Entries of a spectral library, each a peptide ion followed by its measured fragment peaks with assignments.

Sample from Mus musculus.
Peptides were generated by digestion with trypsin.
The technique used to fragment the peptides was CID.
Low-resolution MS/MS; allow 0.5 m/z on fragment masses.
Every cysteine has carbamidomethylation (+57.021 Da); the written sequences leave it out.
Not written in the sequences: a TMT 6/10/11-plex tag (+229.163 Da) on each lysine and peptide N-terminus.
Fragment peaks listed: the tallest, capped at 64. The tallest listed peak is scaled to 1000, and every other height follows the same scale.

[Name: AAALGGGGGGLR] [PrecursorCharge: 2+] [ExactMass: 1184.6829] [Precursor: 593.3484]
idx | Ion m/z | Relative intensity | Annotation
1 | 1031.43 | 91 | 
2 | 1030.42 | 83 | 
3 | 1029.37 | 48 | 
4 | 1028.41 | 118 | 
5 | 1027.40 | 51 | 
6 | 1011.33 | 69 | 
7 | 956.32 | 67 | 
8 | 898.34 | 78 | b10
9 | 885.40 | 163 | y11
10 | 841.23 | 51 | b9
11 | 814.20 | 110 | y10
12 | 802.42 | 70 | 
13 | 752.95 | 64 | 
14 | 744.37 | 42 | y9 iso1
15 | 743.29 | 132 | y9
16 | 738.06 | 45 | 
17 | 666.13 | 43 | 
18 | 665.32 | 95 | 
19 | 659.50 | 86 | 
20 | 636.41 | 90 | 
21 | 633.31 | 38 | 
22 | 630.38 | 184 | y8
23 | 617.01 | 47 | 
24 | 616.18 | 75 | 
25 | 613.22 | 50 | 
26 | 607.18 | 42 | 
27 | 587.17 | 96 | 
28 | 584.45 | 1000 | precursor-H2O^2
29 | 581.74 | 195 | 
30 | 578.44 | 65 | 
31 | 576.09 | 105 | 
32 | 575.22 | 108 | 
33 | 573.27 | 125 | 
34 | 572.06 | 565 | 
35 | 569.04 | 258 | 
36 | 565.31 | 64 | 
37 | 564.42 | 84 | 
38 | 562.73 | 99 | 
39 | 560.00 | 49 | 
40 | 558.84 | 525 | 
41 | 558.01 | 315 | 
42 | 556.24 | 117 | b4
43 | 552.99 | 47 | 
44 | 550.22 | 63 | 
45 | 549.32 | 48 | 
46 | 541.08 | 56 | 
47 | 535.96 | 47 | 
48 | 535.25 | 102 | 
49 | 516.40 | 108 | y6
50 | 502.39 | 51 | 
51 | 493.79 | 40 | 
52 | 463.21 | 40 | 
53 | 451.68 | 39 | 
54 | 444.28 | 85 | 
55 | 443.23 | 144 | b3
56 | 421.23 | 45 | 
57 | 416.30 | 44 | 
58 | 377.19 | 48 | 
59 | 376.31 | 107 | 
60 | 372.44 | 141 | y9^2 or b2
61 | 355.07 | 119 | 
62 | 345.05 | 95 | y3
63 | 301.25 | 100 | b1
64 | 230.19 | 88 | 
//
P(correct): 0.99